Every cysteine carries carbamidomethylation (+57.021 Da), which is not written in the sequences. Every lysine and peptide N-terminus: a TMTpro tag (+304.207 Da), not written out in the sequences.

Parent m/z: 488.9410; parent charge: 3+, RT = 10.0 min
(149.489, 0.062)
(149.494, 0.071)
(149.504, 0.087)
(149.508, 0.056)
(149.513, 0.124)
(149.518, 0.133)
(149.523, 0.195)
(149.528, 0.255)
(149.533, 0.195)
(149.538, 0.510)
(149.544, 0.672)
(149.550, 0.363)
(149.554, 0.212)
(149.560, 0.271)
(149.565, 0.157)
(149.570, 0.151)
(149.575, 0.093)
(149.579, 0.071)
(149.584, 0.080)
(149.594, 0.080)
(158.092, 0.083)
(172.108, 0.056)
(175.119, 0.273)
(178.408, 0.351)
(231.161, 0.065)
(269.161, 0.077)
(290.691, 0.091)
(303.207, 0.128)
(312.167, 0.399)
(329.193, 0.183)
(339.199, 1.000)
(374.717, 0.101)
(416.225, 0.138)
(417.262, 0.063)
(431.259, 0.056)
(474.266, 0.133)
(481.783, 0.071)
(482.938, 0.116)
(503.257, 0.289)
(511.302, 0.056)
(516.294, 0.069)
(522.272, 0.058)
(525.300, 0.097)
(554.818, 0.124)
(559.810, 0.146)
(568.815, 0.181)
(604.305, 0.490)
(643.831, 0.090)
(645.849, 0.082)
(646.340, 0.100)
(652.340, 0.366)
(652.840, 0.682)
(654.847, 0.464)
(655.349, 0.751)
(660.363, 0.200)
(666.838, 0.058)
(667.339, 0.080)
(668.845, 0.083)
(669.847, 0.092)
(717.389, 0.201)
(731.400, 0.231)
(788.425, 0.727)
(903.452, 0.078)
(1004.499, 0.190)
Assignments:
y1 +R: 175.119
y3 +PG: 329.193
y4 +S: 416.225
y5 +S: 503.257
y6 +T: 604.305
y7 +L: 717.389
y8 +A: 788.425
y9 +D: 903.452
y10 +T: 1004.499
b1++ +R: 231.161
b3++ +TD: 339.199
b4++ +A: 374.717
b5++ +L: 431.259
b6++ +T: 481.783
b7++ +S: 525.300
b8++ +S: 568.815
b10++ +PG: 645.849
y1-NH3: 158.092
y3-NH3: 312.167
b3-NH3: 660.363
b4-NH3: 731.400
b7-H2O++: 516.294
b8-H2O++: 559.810
precursor-H2O+++: 482.938
Putative peptide: RTDALTSSPGR
Conf.: 0.99
Other candidates: nothing close
PTMs: only the fixed ones
Formula: C54[13C]7H106N18[15N]2O21
Calculated monoisotopic mass: 1463.8017 Da
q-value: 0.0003
Protein match: DNA replication licensing factor MCM2 (MCM2, P49736)
Position in protein: 34-44
Organism: Homo sapiens
Precursor neutral mass: 1463.801 Da
Order taken from the database: P9-G10

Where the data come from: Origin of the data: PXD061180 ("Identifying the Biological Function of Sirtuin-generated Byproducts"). Sample source (organism): Homo sapiens. Sample details: strain: HCT116; material: cell lysate; extract: soluble fraction after 48-58 °C heat gradient; multiplexed treatments: water control, O-acetyl-ADP-ribose, ADP-ribose, nicotinamide, NAD, AMP (1 mM each). Proteins were proteolysed with trypsin. Which instrument and fragmentation? Orbitrap Fusion Lumos and HCD.